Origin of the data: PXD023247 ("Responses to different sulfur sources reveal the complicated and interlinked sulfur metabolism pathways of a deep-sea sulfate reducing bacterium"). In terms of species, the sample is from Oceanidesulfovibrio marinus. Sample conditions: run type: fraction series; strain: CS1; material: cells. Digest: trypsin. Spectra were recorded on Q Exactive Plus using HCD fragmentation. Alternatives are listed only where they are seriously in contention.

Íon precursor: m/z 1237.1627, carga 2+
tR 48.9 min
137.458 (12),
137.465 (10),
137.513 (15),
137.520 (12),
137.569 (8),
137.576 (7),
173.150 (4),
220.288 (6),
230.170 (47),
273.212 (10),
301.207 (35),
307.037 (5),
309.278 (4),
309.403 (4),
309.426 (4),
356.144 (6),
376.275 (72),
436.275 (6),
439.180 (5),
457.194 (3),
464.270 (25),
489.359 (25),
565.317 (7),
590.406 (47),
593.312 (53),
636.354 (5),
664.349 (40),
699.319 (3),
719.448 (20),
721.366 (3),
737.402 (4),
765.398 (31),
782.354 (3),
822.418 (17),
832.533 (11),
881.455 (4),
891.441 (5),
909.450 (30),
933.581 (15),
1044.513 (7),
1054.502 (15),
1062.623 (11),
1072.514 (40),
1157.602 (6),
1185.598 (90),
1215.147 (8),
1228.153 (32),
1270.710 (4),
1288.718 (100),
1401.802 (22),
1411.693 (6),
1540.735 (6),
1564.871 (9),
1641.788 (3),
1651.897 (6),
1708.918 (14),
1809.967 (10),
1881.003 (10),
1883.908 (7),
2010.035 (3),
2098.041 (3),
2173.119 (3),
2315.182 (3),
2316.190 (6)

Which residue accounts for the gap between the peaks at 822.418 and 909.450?
The difference is 87.032, which corresponds to serine (S), residue mass 87.032.

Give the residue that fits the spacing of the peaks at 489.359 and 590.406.
The two peaks differ by 101.047; this matches threonine (T), residue mass 101.048.

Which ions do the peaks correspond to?
376.275 y1
489.359 y2
590.406 y3
719.448 y4
832.533 y5
933.581 y6
1062.623 y7
1288.718 y9
1401.802 y10
1564.871 y11
1651.897 y12
1708.918 y13
1809.967 y14
1881.003 y15
2010.035 y16
2173.119 y17
301.207 b1
464.270 b2
593.312 b3
664.349 b4
765.398 b5
822.418 b6
909.450 b7
1072.514 b8
1185.598 b9
1411.693 b11
1540.735 b12
1641.788 b13
1883.908 b15
2098.041 b17
1270.710 y9-H2O
636.354 y9-NH3++
891.441 b7-H2O
1054.502 b8-H2O
273.212 a1
436.275 a2
565.317 a3
737.402 a5
881.455 a7
1044.513 a8
1157.602 a9
1228.153 parent-H2O++
356.144 internal-PEE
457.194 internal-PEET
699.319 internal-PEETLE
230.170 intact tag

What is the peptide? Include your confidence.
1. [+229.1629]-AYEATGSYLPEETLETLK[+229.1629], probability 0.99

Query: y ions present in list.
y1, y2, y3, y4, y5, y6, y7, y9, y10, y11, y12, y13, y14, y15, y16 and y17.

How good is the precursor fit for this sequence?
Error +2.7 ppm vs. calculated m/z 1237.1593.

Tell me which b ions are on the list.
b1, b2, b3, b4, b5, b6, b7, b8, b9, b11, b12, b13, b15 and b17.